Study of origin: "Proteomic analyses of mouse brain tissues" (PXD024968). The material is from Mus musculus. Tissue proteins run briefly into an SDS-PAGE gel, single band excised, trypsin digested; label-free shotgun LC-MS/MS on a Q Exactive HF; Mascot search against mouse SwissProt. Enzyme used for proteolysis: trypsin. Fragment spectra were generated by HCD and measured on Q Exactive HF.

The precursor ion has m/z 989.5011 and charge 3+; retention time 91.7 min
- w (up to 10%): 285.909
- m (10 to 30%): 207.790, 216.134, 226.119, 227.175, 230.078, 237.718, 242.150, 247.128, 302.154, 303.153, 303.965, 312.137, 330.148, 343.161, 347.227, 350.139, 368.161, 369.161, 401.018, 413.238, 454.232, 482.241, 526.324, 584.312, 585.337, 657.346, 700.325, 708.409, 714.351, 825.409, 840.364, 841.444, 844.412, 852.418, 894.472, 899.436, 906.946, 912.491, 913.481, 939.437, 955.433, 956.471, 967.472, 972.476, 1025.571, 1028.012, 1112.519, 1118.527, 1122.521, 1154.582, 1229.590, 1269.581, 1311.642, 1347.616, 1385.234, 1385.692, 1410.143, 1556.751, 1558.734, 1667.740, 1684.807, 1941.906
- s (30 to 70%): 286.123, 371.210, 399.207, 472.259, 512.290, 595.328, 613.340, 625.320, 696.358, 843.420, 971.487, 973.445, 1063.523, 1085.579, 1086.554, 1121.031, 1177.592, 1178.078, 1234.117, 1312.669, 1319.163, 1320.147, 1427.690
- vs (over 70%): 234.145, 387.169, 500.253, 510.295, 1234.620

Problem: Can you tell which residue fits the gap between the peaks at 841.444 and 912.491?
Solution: Taking the difference yields 71.047, in agreement with alanine (A), residue mass 71.037.

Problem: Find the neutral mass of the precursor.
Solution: 2965.481 Da [(m/z − 1.00728) × 3].

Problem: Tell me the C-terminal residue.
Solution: K, that is, lysine.

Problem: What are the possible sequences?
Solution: TPMGIILDALEQQEDNINKFADYISK - 99%

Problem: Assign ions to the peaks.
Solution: 216.134 is y2-H2O, 227.175 is int. II, 230.078 is int. DN, 234.145 is y2, 286.123 is int. PMG, 302.154 is a3, 312.137 is b3-H2O, 330.148 is b3, 343.161 is int. DNI, 347.227 is y3, 369.161 is b4-H2O, 387.169 is b4, 399.207 is int. PMGI, 413.238 is int. ILDA, 472.259 is a5, 482.241 is b5-H2O, 500.253 is b5, 510.295 is y4, 512.290 is int. PMGII, 595.328 is b6-H2O, 613.340 is b6, 625.320 is y5, 696.358 is y6, 708.409 is b7-H2O, 714.351 is y12++, 825.409 is y7-H2O, 841.444 is b8, 843.420 is y7, 894.472 is b9-H2O, 906.946 is y15++, 912.491 is b9, 1025.571 is b10, 1028.012 is y17++, 1063.523 is y18++, 1085.579 is y9, 1112.519 is y19-NH3++, 1121.031 is y19++, 1177.592 is y20++, 1234.117 is y21++, 1234.620 is y21++ M+1, 1312.669 is y11, 1319.163 is y23++, 1427.690 is y12, 1556.751 is y13, 1684.807 is y14, 1941.906 is y16

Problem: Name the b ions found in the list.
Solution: b3, b4, b5, b6, b8, b9 and b10.

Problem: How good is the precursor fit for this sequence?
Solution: theoretical_mz=989.4987; error=+2.4 ppm.

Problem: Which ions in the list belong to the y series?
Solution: y2, y3, y4, y5, y6, y7, y9, y11, y12, y13, y14, y15, y16, y17, y18, y19, y20, y21 and y23.

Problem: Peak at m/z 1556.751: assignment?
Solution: The annotation at m/z 1556.751 is y13, which stands for the last 13 residues (EDNINKFADYISK), charge 1+.